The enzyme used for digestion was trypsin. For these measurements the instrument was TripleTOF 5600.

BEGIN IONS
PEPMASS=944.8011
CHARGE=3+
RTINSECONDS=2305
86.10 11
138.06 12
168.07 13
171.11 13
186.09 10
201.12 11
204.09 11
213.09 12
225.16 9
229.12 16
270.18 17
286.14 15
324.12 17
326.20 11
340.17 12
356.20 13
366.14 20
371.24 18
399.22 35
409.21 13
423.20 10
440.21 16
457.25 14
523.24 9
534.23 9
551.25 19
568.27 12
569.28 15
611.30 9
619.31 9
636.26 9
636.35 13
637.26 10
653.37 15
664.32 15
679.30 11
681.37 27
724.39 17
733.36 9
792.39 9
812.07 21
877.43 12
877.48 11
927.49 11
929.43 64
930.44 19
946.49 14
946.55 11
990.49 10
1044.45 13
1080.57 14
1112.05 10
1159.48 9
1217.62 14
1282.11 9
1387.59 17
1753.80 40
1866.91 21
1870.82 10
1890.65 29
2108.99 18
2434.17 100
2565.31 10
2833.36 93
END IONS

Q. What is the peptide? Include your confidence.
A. LGVEPDLNQIPIGVEVDDHRPNQYD (99%)

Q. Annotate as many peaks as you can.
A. 2434.17 (y21), 929.43 (y7), 1753.80 (y15), 399.22 (b4), 681.37 (internal-PDLNQI), 1866.91 (y16), 930.44 (y7 13C), 371.24 (a4), 2108.99 (y18), 270.18 (b3), 1387.59 (y11), 724.39 (b7), 440.21 (internal-PDLN), 286.14 (internal-GVE), 1217.62 (y21++), 356.20 (internal-LNQ), 171.11 (b2), 1044.45 (y8), 568.27 (internal-PDLNQ), 877.43 (y15++), 86.10 (imm L/I), 792.39 (y6), 611.30 (b6), 636.26 (y5), 1159.48 (y9), 1282.11 (y22++)